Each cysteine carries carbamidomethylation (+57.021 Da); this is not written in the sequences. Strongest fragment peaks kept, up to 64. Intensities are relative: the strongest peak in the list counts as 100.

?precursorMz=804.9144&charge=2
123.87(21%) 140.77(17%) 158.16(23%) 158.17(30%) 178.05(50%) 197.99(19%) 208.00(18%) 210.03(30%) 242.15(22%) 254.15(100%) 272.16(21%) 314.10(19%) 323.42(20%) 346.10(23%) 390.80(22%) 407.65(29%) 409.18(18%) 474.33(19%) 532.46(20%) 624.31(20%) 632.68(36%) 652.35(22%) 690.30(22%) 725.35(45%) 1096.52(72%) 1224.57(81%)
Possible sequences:
#1 ASILQEELTTYQGR: 0.90
Modified residues: none
Theoretical neutral mass: 1607.8155 Da
Precursor mass error: -0.8 ppm
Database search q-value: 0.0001
Organism: Homo sapiens
Precursor neutral mass: 1607.814 Da
Stretches of unproven order: A1-I3, E6-L8, T10-R14
Peak annotations:
y5	624.31
y6	725.35
y9	1096.52
y10	1224.57
b3	272.16
b3-H2O	254.15
internal-LQ	242.15

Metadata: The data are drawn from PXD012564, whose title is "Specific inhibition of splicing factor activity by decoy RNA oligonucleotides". The sample under study is from Homo sapiens. Experimental condition: strain: HEK293; material: nuclear extract; extract: biotinylated RNA oligonucleotide pull-down. Digestion was done with trypsin. The data come from Q Exactive. Fragment m/z values are singly charged equivalents where a charge could be assigned, and as recorded otherwise.